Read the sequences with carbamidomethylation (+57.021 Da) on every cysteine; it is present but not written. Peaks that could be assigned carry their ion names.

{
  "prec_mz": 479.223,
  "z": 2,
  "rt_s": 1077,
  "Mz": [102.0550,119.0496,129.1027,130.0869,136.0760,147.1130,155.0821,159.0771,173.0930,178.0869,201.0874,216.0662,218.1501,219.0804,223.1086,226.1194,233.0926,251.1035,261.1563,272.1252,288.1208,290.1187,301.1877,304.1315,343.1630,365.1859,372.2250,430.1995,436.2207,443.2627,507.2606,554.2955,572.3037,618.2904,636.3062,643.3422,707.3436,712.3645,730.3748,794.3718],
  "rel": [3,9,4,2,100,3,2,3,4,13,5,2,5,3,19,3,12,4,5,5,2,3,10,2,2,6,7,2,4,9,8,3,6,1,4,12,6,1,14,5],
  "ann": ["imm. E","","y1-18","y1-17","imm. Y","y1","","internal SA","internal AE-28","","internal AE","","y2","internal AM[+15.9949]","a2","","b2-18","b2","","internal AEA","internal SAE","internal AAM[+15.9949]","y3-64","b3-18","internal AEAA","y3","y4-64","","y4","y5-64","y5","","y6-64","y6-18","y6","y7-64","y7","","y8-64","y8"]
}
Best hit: YSAEAAM[+15.9949]AK
Est. probability: 99%
Molecular formula: C40H64N10O15S
Backbone bonds with an ion: 8 of 8
Order taken from the database: none

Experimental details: Proteins were digested with trypsin. Analysis was carried out on Q Exactive.